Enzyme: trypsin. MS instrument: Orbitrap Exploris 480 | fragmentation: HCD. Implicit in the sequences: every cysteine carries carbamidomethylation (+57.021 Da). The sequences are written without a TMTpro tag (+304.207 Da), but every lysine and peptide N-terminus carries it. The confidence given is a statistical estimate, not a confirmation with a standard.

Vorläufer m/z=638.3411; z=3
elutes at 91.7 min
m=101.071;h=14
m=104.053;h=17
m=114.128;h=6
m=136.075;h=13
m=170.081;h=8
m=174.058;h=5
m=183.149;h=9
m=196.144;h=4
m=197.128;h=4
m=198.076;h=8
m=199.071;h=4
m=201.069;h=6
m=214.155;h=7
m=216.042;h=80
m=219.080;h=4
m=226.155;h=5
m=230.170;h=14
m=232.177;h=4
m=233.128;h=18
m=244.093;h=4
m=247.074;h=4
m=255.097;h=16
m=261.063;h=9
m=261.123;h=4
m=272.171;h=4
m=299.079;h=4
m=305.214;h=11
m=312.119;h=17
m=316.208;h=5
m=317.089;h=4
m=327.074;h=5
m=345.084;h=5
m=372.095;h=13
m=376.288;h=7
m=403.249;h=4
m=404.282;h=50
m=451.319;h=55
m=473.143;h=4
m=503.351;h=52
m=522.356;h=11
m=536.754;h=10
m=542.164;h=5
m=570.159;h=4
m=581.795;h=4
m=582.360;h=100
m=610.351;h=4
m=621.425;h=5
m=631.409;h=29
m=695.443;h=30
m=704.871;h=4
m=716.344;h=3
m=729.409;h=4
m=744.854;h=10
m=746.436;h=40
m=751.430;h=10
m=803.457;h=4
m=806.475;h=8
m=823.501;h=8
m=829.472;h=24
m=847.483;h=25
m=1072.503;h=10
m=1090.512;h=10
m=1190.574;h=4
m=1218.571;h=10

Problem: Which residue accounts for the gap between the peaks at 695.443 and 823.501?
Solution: The gap is 128.058, which matches glutamine (Q), residue mass 128.059.

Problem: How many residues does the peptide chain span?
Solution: 10 residues in total.

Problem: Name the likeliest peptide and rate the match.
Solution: VVQDTY(ph)QIMK (near certain)

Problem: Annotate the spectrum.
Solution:
| m/z | ion |
|---|---|
| 101.071 | immonium Q |
| 104.053 | immonium M |
| 136.075 | immonium Y |
| 216.042 | immonium Y(ph) |
| 244.093 | int. QD |
| 305.214 | tag ion |
| 317.089 | int. TY(ph)-CO |
| 327.074 | int. TY(ph)-H2O |
| 345.084 | int. TY(ph) |
| 372.095 | int. Y(ph)Q |
| 376.288 | a1 |
| 404.282 | b1 |
| 451.319 | y1 |
| 473.143 | int. TY(ph)Q |
| 503.351 | b2 |
| 582.360 | y2 |
| 631.409 | b3 |
| 695.443 | y3 |
| 729.409 | b4-NH3 |
| 746.436 | b4 |
| 806.475 | y4-NH3 |
| 823.501 | y4 |
| 829.472 | b5-H2O |
| 847.483 | b5 |
| 1072.503 | b6-H2O |
| 1090.512 | b6 |
| 1190.574 | a7 |
| 1218.571 | b7 |

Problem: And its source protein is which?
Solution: Hepatocyte growth factor-regulated tyrosine kinase substrate (HGS, O14964), residues 127 to 136.

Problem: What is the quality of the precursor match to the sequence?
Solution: Computed m/z 638.3415, giving -0.6 ppm error.